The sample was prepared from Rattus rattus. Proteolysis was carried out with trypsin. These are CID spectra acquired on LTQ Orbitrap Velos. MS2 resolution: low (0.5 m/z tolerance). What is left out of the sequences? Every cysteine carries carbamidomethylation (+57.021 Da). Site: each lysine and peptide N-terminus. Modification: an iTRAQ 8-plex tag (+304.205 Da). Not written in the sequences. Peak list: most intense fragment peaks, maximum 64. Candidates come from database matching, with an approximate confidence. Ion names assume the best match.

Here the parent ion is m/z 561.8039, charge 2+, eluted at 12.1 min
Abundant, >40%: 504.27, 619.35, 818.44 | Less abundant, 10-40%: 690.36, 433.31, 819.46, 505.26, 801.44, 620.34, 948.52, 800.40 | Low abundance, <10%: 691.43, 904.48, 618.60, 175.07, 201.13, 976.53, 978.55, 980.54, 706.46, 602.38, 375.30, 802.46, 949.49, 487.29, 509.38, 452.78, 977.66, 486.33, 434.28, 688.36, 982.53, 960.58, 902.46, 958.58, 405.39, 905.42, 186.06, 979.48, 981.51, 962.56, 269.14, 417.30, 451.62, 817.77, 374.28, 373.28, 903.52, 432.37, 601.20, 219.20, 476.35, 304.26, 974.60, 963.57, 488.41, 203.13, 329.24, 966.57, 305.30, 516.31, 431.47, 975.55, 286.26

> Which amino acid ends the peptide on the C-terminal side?
Arginine, i.e. R.

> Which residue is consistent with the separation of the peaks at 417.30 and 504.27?
They sit 86.97 apart, and that matches serine (S) (residue mass 87.03).

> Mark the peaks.
* 175.07 = y1+
* 304.26 = y2+
* 417.30 = y3+
* 504.27 = y4+
* 690.36 = y6+
* 433.31 = b1+
* 706.46 = b4+
* 948.52 = b6+
* 286.26 = y2-H2O+
* 688.36 = b4-H2O+
* 801.44 = b5-H2O+
* 405.39 = a1+
* 476.35 = a2+
* 619.35 = y5+ or b3+
* 434.28 = b1+ isotope
* 505.26 = y4+ isotope
* 691.43 = y6+ isotope
* 949.49 = b6+ isotope

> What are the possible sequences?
{"QADSLER": 0.99}

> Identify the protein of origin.
Rab GTPase-binding effector protein 1 (Rabep1, O35550, Rattus norvegicus), residues 837 to 843.

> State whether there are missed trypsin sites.
There are none.

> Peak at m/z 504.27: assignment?
For m/z 504.27, the assignment is y4+: the last 4 residues (SLER), charge 1+.